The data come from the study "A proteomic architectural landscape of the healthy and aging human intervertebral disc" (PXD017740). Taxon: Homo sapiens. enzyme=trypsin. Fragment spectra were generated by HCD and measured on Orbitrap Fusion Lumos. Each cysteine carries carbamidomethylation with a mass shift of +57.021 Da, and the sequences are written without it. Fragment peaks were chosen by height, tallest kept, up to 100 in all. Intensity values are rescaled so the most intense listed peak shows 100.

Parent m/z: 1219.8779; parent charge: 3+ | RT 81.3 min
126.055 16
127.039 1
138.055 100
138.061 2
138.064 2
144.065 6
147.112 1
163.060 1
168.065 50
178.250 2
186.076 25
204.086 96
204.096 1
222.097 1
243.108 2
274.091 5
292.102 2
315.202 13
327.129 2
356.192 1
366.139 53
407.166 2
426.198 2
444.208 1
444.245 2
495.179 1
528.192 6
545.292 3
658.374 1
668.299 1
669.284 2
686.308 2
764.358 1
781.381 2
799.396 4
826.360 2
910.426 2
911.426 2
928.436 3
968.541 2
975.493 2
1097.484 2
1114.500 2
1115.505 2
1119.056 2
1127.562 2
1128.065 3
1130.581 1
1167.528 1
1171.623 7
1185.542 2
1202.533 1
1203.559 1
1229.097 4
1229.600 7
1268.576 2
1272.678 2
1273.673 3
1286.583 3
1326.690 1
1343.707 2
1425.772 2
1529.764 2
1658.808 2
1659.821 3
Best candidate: ADGTVNQIEGEATPVNLTEPAK, glycosylated (about 1403 Da of glycan, composition uncertain), probability 90%
Annotation: 138.055: oxonium HexNAc fragment; 144.065: oxonium HexNAc fragment; 147.112: y1; 168.065: oxonium HexNAc-2H2O; 186.076: oxonium HexNAc-H2O; 204.086: oxonium HexNAc; 243.108: internal-NQ; 315.202: y3; 327.129: b4-18; 356.192: internal-NQI; 366.139: oxonium HexHexNAc; 426.198: b5-18; 444.208: b5; 444.245: y4; 528.192: oxonium Hex2HexNAc; 545.292: y5; 658.374: y6; 668.299: b7-18; 669.284: b7-17; 686.308: b7; 781.381: b8-18; 799.396: b8; 910.426: b9-18; 911.426: b9-18 13C; 928.436: b9; 968.541: y9; 1114.500: b11; 1115.505: b11 13C; 1127.562: Y0(2+); 1128.065: Y0(2+) 13C; 1167.528: b12-18; 1185.542: b12; 1229.097: Y1(2+); 1229.600: Y1(2+) 13C; 1268.576: b13-18; 1286.583: b13; 1326.690: y13